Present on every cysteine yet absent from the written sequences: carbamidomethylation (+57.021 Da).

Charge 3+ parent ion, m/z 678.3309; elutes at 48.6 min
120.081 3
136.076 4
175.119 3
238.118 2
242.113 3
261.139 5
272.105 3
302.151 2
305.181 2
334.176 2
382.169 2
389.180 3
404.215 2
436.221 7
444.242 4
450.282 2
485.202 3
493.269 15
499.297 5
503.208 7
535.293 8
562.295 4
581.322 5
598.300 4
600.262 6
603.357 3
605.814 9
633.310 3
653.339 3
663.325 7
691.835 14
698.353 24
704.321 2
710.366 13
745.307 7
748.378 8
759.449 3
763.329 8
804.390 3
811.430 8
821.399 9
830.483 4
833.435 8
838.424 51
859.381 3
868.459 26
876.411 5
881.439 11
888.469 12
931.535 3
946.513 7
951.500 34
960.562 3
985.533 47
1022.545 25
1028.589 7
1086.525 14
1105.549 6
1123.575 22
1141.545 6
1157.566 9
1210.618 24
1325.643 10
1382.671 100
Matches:
1. TASENPYIASMGIYVMSAK, 0.99
Mods: none
Molecular formula: C89H141N21O29S2
Theoretical neutral mass: 2031.9645 Da
Explained intensity: 22%
Bond coverage: 11 of 18
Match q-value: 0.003
Source protein: glucose-1-phosphate adenylyltransferase (PPAR00522_LOCUS19355, A0A7S0VIW4)
Residues: 24-42
Observed mass: 2031.971 Da
Residues the ladder does not order: T1-N5, S10-M11, S17-K19
Assigned peaks:
120.081 3 ?
136.076 4 imm(Y)
175.119 3 ?
238.118 2 ?
242.113 3 b3-H2O
261.139 5 ?
272.105 3 ?
302.151 2 int MGI
305.181 2 y3
334.176 2 int GIY
382.169 2 ?
389.180 3 ?
404.215 2 ?
436.221 7 y4
444.242 4 ?
450.282 2 ?
485.202 3 b5-H2O
493.269 15 ?
499.297 5 ?
503.208 7 b5
535.293 8 y5
562.295 4 ?
581.322 5 ?
598.300 4 ?
600.262 6 b6
603.357 3 ?
605.814 9 ?
633.310 3 ?
653.339 3 ?
663.325 7 ?
691.835 14 ?
698.353 24 y6
704.321 2 ?
710.366 13 ?
745.307 7 b7-H2O
748.378 8 ?
759.449 3 ?
763.329 8 b7
804.390 3 ?
811.430 8 y7
821.399 9 ?
830.483 4 ?
833.435 8 ?
838.424 51 ?
859.381 3 b8-NH3
868.459 26 y8
876.411 5 b8
881.439 11 ?
888.469 12 ?
931.535 3 ?
946.513 7 ?
951.500 34 ?
960.562 3 ?
985.533 47 ?
1022.545 25 ?
1028.589 7 ?
1086.525 14 y10
1105.549 6 ?
1123.575 22 ?
1141.545 6 ?
1157.566 9 y11
1210.618 24 ?
1325.643 10 ?
1382.671 100 ?

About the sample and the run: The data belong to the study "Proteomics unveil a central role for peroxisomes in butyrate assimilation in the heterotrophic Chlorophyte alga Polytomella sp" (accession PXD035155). Sample organism: Polytomella sp. SAG 198.80. Conditions of this sample: strain: SAG 198.80; material: cells; medium: HBP medium with butyrate (1 gC/L); time: exponential growth phase. Cleaved with trypsin. Instrument | Q Exactive HF.